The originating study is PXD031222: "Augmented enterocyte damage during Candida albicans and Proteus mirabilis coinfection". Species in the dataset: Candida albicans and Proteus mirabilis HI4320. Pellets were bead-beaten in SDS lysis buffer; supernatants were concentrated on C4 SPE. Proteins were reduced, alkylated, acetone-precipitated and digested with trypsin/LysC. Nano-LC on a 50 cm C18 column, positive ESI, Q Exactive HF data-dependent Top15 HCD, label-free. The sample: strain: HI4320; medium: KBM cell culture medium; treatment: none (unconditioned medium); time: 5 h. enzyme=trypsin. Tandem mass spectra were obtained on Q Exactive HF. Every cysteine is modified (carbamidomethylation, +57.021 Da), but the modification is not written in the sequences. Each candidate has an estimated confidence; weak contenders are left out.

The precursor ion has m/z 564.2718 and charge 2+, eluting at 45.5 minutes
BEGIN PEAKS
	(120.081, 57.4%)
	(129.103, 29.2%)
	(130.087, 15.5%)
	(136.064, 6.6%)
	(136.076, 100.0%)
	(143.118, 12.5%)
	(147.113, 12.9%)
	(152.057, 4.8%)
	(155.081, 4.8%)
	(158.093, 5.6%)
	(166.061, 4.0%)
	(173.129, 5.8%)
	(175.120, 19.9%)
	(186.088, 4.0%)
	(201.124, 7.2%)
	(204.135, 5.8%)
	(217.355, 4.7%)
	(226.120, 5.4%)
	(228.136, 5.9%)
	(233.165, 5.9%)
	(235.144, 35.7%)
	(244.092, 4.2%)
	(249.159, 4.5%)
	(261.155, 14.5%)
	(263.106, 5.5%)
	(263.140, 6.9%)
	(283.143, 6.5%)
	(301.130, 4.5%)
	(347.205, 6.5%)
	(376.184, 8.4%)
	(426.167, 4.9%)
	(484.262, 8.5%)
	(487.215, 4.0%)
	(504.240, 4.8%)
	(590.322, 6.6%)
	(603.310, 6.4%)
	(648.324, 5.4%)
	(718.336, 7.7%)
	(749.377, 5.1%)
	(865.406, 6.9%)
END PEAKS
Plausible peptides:
- VYFDVQDNK (prob. 0.99)
Modifications: none; Elemental formula: C51H74N12O17; Theoretical neutral mass: 1126.5295 Da; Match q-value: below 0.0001; Residues whose order the peaks leave open: V1-Y2
Matched peaks: 120.081 imm F, 129.103 y1-H2O+, 130.087 y1-NH3+, 136.076 imm Y, 147.113 y1+, 228.136 int(VQ), 235.144 a2+, 244.092 int(QD), 261.155 y2+, 263.140 b2+, 376.184 y3+, 426.167 int(YFD), 487.215 y4-NH3+, 504.240 y4+, 603.310 y5+, 718.336 y6+, 865.406 y7+